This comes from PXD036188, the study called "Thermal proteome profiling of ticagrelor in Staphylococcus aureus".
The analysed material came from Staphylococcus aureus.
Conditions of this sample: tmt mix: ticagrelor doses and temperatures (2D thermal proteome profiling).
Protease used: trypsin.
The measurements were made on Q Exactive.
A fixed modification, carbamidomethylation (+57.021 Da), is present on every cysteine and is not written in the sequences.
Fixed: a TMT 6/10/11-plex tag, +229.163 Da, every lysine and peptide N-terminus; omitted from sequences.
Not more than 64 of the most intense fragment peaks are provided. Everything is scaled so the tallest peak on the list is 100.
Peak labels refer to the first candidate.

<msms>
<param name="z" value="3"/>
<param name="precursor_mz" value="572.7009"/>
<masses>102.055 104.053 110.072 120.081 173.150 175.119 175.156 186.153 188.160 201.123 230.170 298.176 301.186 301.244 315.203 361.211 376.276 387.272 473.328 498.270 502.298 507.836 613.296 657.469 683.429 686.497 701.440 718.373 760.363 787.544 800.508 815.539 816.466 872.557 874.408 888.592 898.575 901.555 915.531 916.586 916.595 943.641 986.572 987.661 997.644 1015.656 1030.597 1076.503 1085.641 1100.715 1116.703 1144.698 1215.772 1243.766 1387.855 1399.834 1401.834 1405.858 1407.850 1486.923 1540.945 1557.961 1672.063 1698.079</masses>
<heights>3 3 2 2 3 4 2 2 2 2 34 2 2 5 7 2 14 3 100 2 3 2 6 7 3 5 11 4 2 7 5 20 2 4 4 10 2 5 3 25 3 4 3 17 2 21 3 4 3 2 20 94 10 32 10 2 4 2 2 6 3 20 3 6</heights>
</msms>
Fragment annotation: 102.055 immonium E, 201.123 internal TV, 230.170 cleaved tag, 301.244 a1, 376.276 y1, 473.328 y2, 683.429 y4-H2O, 686.497 b2, 701.440 y4, 787.544 a3, 800.508 y5, 815.539 b3, 888.592 a4, 898.575 b4-H2O, 901.555 y6, 916.586 b4, 987.661 a5, 997.644 b5-H2O, 1015.656 b5, 1030.597 y7, 1116.703 a6, 1144.698 b6, 1215.772 a7, 1243.766 b7, 1387.855 y8
Suggested sequence: VKETVEVPK
Match confidence: 0.99
PTMs: only the fixed ones
Chemical formula: C70[13C]12H141N14[15N]3O21
Mass error: +0.4 ppm
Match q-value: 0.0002
Observed mass: 1715.081 Da
Stretches of unproven order: none